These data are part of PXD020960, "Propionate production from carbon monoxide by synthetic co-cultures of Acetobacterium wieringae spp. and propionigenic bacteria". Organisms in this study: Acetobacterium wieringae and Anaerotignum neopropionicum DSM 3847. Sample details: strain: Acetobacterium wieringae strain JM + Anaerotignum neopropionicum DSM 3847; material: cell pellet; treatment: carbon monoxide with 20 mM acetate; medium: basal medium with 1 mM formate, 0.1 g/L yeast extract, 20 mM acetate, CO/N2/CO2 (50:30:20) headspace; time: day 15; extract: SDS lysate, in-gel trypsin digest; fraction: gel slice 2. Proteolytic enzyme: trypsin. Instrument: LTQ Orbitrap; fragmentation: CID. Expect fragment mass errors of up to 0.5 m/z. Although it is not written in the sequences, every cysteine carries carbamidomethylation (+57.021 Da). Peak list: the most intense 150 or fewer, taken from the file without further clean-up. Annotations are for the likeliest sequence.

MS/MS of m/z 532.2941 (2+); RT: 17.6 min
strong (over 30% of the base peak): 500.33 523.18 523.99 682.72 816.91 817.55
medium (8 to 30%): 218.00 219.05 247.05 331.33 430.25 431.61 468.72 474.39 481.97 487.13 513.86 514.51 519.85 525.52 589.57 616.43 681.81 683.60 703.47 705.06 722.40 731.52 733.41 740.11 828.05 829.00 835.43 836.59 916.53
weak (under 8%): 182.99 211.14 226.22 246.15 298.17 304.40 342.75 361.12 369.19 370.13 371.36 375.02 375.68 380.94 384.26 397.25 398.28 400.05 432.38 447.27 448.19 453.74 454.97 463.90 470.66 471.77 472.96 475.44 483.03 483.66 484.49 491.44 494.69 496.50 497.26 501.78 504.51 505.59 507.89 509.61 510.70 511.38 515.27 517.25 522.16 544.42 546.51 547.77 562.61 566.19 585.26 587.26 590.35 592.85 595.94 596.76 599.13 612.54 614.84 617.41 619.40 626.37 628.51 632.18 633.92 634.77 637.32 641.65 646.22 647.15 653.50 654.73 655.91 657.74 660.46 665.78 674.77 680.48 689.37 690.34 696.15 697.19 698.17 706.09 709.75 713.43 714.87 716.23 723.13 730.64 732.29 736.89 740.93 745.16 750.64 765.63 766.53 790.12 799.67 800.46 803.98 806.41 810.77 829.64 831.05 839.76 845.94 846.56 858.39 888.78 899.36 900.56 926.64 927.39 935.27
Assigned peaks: 218.00 -> y2, 331.33 -> y3, 616.43 -> y6, 703.47 -> y7, 817.55 -> y8, 916.53 -> y9, 247.05 -> b2, 361.12 -> b3, 448.19 -> b4, 733.41 -> b7, 846.56 -> b8, 219.05 -> a2, 430.25 -> y4 or b4-H2O, 523.18 -> precursor-H2O^2
Likeliest peptide: M[Oxidation]VNSSVVIAK (near certain)
Modified residues: oxidation on M1
Theoretical neutral mass: 1062.5743 Da
Explained intensity: 29%
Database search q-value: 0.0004
Source protein: Methyl-accepting chemotaxis protein 4 (mcp4_1, A0A136WIZ1)
Organism: Anaerotignum neopropionicum
Precursor neutral mass: 1062.574 Da